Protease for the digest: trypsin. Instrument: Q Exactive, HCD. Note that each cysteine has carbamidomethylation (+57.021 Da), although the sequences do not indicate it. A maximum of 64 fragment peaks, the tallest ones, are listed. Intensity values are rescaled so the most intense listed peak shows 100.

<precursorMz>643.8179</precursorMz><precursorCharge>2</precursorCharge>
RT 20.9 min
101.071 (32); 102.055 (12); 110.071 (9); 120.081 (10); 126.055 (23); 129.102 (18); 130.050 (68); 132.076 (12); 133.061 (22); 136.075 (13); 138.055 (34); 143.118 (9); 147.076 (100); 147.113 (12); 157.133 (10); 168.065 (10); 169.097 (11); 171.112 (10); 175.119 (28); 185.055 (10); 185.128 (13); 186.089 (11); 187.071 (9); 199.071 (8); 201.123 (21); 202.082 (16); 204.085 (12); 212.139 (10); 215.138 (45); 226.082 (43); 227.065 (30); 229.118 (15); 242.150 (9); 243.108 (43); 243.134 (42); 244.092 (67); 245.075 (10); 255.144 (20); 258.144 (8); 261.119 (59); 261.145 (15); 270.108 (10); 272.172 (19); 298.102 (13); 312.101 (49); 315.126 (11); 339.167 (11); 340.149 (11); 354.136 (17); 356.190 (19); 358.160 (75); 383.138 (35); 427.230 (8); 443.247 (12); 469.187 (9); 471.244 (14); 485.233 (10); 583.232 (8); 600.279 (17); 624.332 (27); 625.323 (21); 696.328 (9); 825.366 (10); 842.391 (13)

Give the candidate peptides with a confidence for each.
LEDLENQLANQ, 99%

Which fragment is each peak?
147.076: y1+; 358.160: b3+; 130.050: y1-NH3+; 244.092: y2-NH3+; 261.119: y2+; 215.138: a2+; 243.108: y2-H2O+; 243.134: b2+; 101.071: Q immonium; 356.190: int NQL; 471.244: b4+; 842.391: b7+; 102.055: E immonium; 443.247: a4+; 315.126: y3-NH3+; 340.149: b3-H2O+; 825.366: b7-NH3+; 485.233: int LENQ; 427.230: y4-H2O+

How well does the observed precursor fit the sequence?
A theoretical m/z of 643.8148 puts the error at +4.8 ppm.